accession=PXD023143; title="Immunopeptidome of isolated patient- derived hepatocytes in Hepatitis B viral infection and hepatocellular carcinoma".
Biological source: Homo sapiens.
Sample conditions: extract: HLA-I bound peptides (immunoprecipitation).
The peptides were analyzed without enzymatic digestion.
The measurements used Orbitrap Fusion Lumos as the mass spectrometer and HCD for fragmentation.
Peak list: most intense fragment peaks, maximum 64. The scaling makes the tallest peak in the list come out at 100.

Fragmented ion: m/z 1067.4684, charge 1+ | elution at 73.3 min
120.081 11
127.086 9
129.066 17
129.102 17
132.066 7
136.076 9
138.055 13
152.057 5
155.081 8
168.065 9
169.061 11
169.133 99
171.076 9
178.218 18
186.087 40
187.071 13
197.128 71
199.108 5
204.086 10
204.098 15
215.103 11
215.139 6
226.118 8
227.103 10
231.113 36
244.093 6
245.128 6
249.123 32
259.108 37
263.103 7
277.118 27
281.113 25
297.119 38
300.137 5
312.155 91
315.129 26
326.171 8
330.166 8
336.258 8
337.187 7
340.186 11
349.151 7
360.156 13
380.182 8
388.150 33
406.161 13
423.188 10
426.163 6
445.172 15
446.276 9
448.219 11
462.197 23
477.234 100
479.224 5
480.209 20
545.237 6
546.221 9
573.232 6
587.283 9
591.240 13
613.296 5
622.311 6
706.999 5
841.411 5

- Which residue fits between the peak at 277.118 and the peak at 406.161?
  With a residue mass of 129.043, glutamate (E) matches the gap of 129.043.

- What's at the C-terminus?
  Residue: phenylalanine (F).

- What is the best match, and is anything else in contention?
  1) EFEGQPVDF, probability 99%

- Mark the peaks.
  - y2, 281.113
- y3, 380.182
- y4, 477.234
- b2, 277.118
- b3, 406.161
- b5, 591.240
- y2-H2O, 263.103
- y5-H2O, 587.283
- b4-H2O, 445.172
- b5-H2O, 573.232
- a2, 249.123
- int EGQ-H2O, 297.119
- int PVD, 312.155
- int EGQ, 315.129
- int FEGQ, 462.197
- immonium F, 120.081

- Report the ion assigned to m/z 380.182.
  m/z 380.182 is identified as y3, representing the last 3 residues (VDF), charge 1+.

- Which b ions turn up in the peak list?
  b2, b3 and b5.